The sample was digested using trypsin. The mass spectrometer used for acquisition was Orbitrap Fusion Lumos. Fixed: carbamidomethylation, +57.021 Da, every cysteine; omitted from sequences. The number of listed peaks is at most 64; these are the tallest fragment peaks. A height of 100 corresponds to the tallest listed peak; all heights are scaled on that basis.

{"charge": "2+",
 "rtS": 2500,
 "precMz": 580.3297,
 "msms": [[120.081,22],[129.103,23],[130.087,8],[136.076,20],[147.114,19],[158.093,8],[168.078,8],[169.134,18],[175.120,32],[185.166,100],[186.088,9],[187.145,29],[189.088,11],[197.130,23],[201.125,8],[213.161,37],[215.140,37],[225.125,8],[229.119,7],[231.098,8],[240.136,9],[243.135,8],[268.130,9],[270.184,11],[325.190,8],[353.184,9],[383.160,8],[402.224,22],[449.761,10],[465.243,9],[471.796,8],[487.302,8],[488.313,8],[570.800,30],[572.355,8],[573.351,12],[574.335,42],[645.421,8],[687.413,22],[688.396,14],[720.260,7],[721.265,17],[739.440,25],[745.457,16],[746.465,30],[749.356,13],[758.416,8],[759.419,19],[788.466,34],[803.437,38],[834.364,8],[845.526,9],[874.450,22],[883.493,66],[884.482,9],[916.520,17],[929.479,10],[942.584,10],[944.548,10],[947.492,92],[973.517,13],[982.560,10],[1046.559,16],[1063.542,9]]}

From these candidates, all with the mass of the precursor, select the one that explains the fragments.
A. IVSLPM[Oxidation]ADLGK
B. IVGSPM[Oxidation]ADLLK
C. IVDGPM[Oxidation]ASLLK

IVGSPM[Oxidation]ADLLK (B). b and y ions matched in the spectrum: 4 for A, 8 for B and 4 for C.

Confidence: 90%
Annotated peaks: [(129.10, "y1-H2O"), (130.09, "y1-NH3"), (147.11, "y1"), (185.17, "a2"), (213.16, "b2"), (270.18, "b3"), (402.22, "y7++"), (465.24, "y9-H2O++"), (488.31, "y4"), (739.44, "y7-CH4SO"), (803.44, "y7"), (883.49, "y9-CH4SO"), (929.48, "y9-H2O"), (947.49, "y9"), (982.56, "y10-CH4SO"), (1046.56, "y10")]